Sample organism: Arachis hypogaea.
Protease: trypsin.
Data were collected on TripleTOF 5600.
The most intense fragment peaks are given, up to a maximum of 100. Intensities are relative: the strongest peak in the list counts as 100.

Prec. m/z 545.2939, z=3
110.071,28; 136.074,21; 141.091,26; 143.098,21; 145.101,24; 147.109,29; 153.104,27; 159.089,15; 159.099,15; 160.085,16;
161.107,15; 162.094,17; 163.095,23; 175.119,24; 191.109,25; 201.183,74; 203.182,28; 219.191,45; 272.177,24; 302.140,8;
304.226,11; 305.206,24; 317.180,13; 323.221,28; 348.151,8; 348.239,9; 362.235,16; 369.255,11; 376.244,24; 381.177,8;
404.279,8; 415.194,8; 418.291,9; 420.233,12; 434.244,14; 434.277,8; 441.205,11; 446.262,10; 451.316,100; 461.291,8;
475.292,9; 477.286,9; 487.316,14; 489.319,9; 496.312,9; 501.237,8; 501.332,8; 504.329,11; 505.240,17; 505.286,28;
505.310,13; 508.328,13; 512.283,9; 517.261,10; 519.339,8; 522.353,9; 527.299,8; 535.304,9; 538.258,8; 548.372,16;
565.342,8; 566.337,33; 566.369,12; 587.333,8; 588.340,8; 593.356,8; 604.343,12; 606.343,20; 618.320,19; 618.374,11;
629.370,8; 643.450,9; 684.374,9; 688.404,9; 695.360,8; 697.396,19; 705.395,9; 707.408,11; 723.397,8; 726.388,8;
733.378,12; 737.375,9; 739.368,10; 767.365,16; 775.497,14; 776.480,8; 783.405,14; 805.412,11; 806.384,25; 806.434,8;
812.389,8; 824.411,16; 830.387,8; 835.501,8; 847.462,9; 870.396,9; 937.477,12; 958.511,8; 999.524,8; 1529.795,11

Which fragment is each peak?
y_1 = 451.316, y_2 = 566.337, b_2 = 505.286, b_5-H2O = 806.384, b_1 = 376.244, b_3 = 606.343, y_3 = 697.396, b_5 = 824.411, b_6 = 937.477, b_4 = 737.375, a_2 = 477.286, b_3-H2O = 588.340

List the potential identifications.
(itraq8)-AETMSLMDK(itraq8)
Reliability: 99%

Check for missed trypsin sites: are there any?
None present.

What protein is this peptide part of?
Nas2 N-terminal domain-containing protein (Ahy_B03g064874, A0A445A0G2), residues 8 to 16.